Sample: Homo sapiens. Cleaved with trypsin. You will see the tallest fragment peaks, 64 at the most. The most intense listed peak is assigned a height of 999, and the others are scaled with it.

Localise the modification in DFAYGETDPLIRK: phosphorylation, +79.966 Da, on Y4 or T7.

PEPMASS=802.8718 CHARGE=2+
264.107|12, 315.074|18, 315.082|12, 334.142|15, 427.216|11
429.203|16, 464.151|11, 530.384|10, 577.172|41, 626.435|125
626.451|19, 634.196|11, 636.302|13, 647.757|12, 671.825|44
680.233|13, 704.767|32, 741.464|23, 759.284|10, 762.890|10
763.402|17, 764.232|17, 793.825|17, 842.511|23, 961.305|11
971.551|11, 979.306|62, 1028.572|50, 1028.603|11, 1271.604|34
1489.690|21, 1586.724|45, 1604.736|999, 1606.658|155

Localized to Y4: DFAY[Phospho]GETDPLIRK. Modification at Y4 explains b4 at 577.172, y7 at 842.511 and y9 at 1028.572; modification at T7 does not.

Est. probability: 99%
Ion assignments: b3 334.142, internal TDPL 427.216, b4 577.172, y5 626.435, b5 634.196, y10 2+ 636.302, y11 2+ 671.825, y6 741.464, y7 842.511, b8-H2O 961.305, y8 971.551, b8 979.306, y9 1028.572, y10 1271.604, y12 1489.690, prec 1604.736